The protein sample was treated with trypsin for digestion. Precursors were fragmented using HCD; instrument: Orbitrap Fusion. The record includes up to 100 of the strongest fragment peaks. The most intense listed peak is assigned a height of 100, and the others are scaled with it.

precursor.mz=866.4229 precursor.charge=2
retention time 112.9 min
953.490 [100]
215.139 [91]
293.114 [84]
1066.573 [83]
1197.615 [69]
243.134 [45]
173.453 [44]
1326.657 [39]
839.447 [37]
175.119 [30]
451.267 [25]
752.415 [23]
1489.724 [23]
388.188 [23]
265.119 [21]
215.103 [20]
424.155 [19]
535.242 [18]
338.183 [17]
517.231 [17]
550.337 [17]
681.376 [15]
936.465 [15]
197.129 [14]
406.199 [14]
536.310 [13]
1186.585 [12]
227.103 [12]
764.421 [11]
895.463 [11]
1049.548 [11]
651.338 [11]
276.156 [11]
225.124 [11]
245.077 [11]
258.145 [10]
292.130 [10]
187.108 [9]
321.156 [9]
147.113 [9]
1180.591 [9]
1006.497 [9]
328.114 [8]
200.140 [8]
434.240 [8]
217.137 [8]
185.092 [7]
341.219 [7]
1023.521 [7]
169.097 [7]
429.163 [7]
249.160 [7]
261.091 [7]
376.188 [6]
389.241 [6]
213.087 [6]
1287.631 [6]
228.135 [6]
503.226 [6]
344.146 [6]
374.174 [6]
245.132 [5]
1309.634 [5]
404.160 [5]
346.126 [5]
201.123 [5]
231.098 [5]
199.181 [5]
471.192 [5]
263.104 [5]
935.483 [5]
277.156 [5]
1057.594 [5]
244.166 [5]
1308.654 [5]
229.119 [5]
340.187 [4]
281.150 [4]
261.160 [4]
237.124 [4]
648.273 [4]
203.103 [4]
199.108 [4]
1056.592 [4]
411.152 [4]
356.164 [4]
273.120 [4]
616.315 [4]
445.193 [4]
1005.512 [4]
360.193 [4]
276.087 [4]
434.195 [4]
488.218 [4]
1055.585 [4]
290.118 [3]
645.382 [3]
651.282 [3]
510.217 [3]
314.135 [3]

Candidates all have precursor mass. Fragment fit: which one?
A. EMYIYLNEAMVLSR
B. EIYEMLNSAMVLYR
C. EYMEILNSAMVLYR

B - EIYEMLNSAMVLYR. Count the b and y ions that match: 3 for A, 15 for B and 11 for C.

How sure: very high
Fragment ions: 175.12 y1, 200.14 int LN-CO, 215.14 a2, 217.14 int ML-CO, 225.12 b2-H2O, 228.14 int LN, 243.13 b2, 245.13 int ML, 249.16 int IY-CO, 261.09 int EM, 265.12 int YE-CO, 273.12 int NSA, 277.16 int IY, 290.12 int SAM, 293.11 int YE, 321.16 y2-NH3, 338.18 y2, 356.16 int EML-H2O, 374.17 int EML, 388.19 b3-H2O, 404.16 int NSAM, 406.20 b3, 424.16 int YEM, 434.24 y3-NH3, 451.27 y3, 488.22 int EMLN, 517.23 b4-H2O, 535.24 b4, 550.34 y4, 648.27 b5-H2O, 681.38 y5, 752.42 y6, 839.45 y7, 935.48 y8-H2O, 936.47 y8-NH3, 953.49 y8, 1049.55 y9-NH3, 1066.57 y9, 1180.59 y10-NH3, 1197.62 y10, 1308.65 y11-H2O, 1309.63 y11-NH3, 1326.66 y11, 1489.72 y12